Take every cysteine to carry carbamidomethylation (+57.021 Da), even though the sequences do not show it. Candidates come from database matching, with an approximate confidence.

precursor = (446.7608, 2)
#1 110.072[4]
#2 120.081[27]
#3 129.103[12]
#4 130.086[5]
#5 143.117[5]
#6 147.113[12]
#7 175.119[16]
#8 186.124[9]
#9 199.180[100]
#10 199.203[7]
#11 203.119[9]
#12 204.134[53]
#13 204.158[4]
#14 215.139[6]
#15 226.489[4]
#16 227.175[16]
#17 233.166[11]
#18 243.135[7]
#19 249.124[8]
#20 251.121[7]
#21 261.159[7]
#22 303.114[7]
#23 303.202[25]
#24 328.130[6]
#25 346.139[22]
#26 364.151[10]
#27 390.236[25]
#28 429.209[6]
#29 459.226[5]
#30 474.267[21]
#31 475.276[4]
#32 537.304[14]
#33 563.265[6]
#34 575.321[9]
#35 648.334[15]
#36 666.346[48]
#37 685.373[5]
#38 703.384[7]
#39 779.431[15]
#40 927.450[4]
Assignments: y_1 +K = 147.11; y_2 +G = 204.13; y_3 +V = 303.20; y_4 +S = 390.24; y_5 +F = 537.30; y_6 +E = 666.35; y_7 +I = 779.43; b_2 +LI = 227.18; y_1-H2O = 129.10; y_1-NH3 = 130.09; y_2-H2O = 186.12; y_6-H2O = 648.33; a_2 = 199.18; int(IE-CO) = 215.14; int(IE) = 243.14; int(EFS-H2O) = 346.14; int(EFS) = 364.15; imm F = 120.08
Ranking:
1. LIEFSVGK 0.99
PTMs: none | Formula: C42H69N9O12 | Calculated mass: 891.5066 Da | Mass error: +0.5 ppm | Share of listed intensity explained: 72% | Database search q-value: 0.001 | Source protein: Transmembrane 7 superfamily member 3 (TM7SF3, Q9NS93) | Taxon: Homo sapiens | Observed mass: 891.507 Da | Cleavage: one end was not made by the enzyme

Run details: Sample origin: Homo sapiens. Recorded for this sample: material: urine; method: Orbitrap Exploris 480, FAIMS 3 compensation voltages, 180 min gradient. Cleavage enzyme: trypsin. Acquired with HCD fragmentation.